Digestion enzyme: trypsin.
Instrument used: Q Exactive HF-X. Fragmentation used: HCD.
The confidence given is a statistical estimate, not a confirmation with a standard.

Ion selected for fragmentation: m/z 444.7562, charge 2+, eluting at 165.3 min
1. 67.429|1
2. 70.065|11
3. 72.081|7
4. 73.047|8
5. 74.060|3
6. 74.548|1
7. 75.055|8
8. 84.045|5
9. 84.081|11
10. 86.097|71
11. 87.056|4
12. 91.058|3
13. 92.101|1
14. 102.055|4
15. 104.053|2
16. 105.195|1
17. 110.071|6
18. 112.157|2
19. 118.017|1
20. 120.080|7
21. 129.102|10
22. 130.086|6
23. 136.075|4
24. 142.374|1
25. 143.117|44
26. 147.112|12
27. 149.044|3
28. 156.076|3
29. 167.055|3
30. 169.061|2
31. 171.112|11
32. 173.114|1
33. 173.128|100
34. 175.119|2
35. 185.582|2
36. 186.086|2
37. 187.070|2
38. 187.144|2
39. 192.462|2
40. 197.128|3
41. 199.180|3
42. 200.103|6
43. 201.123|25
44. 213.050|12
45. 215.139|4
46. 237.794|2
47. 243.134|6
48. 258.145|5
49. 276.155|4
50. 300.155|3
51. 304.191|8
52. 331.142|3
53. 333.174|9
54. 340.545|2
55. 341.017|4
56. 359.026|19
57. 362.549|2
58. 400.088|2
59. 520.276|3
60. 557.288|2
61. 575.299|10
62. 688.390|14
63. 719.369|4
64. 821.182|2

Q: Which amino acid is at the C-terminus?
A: Lysine, i.e. K.

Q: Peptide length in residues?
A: Length: 8 residues.

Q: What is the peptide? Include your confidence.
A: TVIGIEEK [90%]

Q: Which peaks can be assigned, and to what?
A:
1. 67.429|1 n/a
2. 70.065|11 n/a
3. 72.081|7 immonium V
4. 73.047|8 n/a
5. 74.060|3 a1
6. 74.548|1 n/a
7. 75.055|8 n/a
8. 84.045|5 immonium E-18
9. 84.081|11 immonium K-17
10. 86.097|71 immonium L/I
11. 87.056|4 n/a
12. 91.058|3 n/a
13. 92.101|1 n/a
14. 102.055|4 immonium E
15. 104.053|2 n/a
16. 105.195|1 n/a
17. 110.071|6 n/a
18. 112.157|2 n/a
19. 118.017|1 n/a
20. 120.080|7 n/a
21. 129.102|10 y1-18
22. 130.086|6 y1-17
23. 136.075|4 n/a
24. 142.374|1 n/a
25. 143.117|44 internal-IG-28
26. 147.112|12 y1
27. 149.044|3 n/a
28. 156.076|3 n/a
29. 167.055|3 n/a
30. 169.061|2 n/a
31. 171.112|11 internal-IG
32. 173.114|1 n/a
33. 173.128|100 a2
34. 175.119|2 n/a
35. 185.582|2 n/a
36. 186.086|2 n/a
37. 187.070|2 n/a
38. 187.144|2 n/a
39. 192.462|2 n/a
40. 197.128|3 n/a
41. 199.180|3 n/a
42. 200.103|6 n/a
43. 201.123|25 b2
44. 213.050|12 n/a
45. 215.139|4 internal-IE-28
46. 237.794|2 n/a
47. 243.134|6 internal-IE
48. 258.145|5 y2-18
49. 276.155|4 y2
50. 300.155|3 internal-GIE
51. 304.191|8 n/a
52. 331.142|3 n/a
53. 333.174|9 n/a
54. 340.545|2 n/a
55. 341.017|4 n/a
56. 359.026|19 n/a
57. 362.549|2 n/a
58. 400.088|2 n/a
59. 520.276|3 n/a
60. 557.288|2 y5-18
61. 575.299|10 y5
62. 688.390|14 y6
63. 719.369|4 n/a
64. 821.182|2 n/a

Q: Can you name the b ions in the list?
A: b2.

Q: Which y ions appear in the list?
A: y1, y2, y5 and y6.

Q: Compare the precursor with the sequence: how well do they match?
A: The error is +1.6 ppm, given a calculated m/z of 444.7555.